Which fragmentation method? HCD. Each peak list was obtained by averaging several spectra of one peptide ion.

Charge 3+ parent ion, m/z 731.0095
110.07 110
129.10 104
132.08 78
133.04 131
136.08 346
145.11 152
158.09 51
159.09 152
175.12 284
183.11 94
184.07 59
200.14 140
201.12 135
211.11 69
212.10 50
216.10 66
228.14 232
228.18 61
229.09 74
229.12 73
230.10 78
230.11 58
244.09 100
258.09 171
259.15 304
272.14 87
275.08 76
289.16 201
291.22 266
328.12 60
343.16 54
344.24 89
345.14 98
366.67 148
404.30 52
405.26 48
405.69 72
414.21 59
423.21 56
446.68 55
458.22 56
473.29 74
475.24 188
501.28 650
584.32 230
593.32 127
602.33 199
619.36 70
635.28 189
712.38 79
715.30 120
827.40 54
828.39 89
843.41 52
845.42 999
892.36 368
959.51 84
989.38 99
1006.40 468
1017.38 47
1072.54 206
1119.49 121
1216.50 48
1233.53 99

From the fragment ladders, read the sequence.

Precursor record: m/z 731.0095 | charge 3+ | neutral mass 2190.007 Da.

For the y series, read from the C-terminus and start from water plus a proton (19.018):
y1 175.12: +156.10 = R
y2 289.16: +114.04 = N
y3 475.24: +186.08 = W
y? 635.28: +160.04 = maybe C + G; order not shown
y? 892.36: +257.08 = a gap, not read here
y? 1006.40: +114.04 = N
y? 1119.49: +113.09 = L/I
y? 1233.53: +114.04 = N
Whole peptide (MH+) minus the last y ion: 957.48 = a gap, not read here

Beginning at a proton (1.007), read the b ions from the N-terminus:
b1 259.15: +258.14 = N with the terminal +144.10
b3 501.28: +242.13 = maybe E + L/I; order not shown
b4 602.33: +101.05 = T
b6 845.42: +243.09 = maybe D + Q, or E + N, or G + W; order not shown
b8 1072.54: +227.12 = maybe A + R, or L/I + N, or Q + V; order not shown

b 845.42 plus y 1233.53 differs from the neutral mass plus two protons by 113.07 = L/I

What the steps support is (itraq4)-N(242.13 Da)T(243.09 Da)LNLN(257.08 Da)(160.04 Da)WNR; they leave the rest open. Leu and Ile weigh the same, so both are written L.

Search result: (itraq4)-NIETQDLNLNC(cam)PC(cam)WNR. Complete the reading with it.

242.13 Da is IE, whose residues add up to 242.127.
243.09 Da is QD, whose residues add up to 243.086.
257.08 Da is C(cam)P, whose residues add up to 257.083.
160.04 Da is C(cam), whose residues add up to 160.031.
Its calculated mass is 2190.007 Da, and the precursor gives 2190.007.

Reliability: near certain
Assigned peaks: 175.12 y1 | 289.16 y2 | 475.24 y3 | 635.28 y4 | 366.67 y5^2 | 892.36 y6 | 446.68 y6^2 | 1006.40 y7 | 1119.49 y8 | 1233.53 y9 | 259.15 b1 | 501.28 b3 | 602.33 b4 | 845.42 b6 | 1072.54 b8 | 158.09 y1-NH3 | 272.14 y2-NH3 | 458.22 y3-NH3 | 715.30 y5-NH3 | 989.38 y7-NH3 | 1216.50 y9-NH3 | 584.32 b4-H2O | 712.38 b5-H2O | 827.40 b6-H2O | 828.39 b6-NH3 | 344.24 a2 | 473.29 a3 | 200.14 int. LN-CO | 201.12 int. DL-CO | 212.10 int. TQ-H2O | 216.10 int. QD-CO | 228.14 int. LN | 229.12 int. DL | 230.10 int. C(cam)P-CO | 230.11 int. TQ | 244.09 int. QD | 258.09 int. C(cam)P | 275.08 int. NC(cam) | 343.16 int. DLN | 345.14 int. TQD | 133.04 imm(C(cam)) | 159.09 imm(W) | 145.11 intact tag